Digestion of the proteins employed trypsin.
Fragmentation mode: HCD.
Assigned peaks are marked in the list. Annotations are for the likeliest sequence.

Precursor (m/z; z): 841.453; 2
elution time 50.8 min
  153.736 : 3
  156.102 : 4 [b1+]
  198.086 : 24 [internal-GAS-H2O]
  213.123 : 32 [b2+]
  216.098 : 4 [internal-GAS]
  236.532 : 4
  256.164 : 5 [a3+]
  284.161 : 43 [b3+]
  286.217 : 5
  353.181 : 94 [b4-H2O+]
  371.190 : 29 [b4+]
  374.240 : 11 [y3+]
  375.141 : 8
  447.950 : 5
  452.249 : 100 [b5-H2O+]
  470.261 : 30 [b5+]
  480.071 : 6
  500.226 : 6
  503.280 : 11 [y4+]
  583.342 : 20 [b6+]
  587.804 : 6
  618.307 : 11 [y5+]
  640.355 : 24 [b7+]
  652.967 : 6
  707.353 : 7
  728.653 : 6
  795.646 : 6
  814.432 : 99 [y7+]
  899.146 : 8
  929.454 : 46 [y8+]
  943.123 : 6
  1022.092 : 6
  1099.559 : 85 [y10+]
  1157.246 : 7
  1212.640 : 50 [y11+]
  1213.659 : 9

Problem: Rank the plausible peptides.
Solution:
1. [Acetyl]-LGASVIGIDPVDENIK (confidence 0.99)

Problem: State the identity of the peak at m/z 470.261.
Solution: That peak, m/z 470.261, is b5+: the first 5 residues (LGASV), charge 1+.

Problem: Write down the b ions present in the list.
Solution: b1, b2, b3, b4, b5, b6 and b7.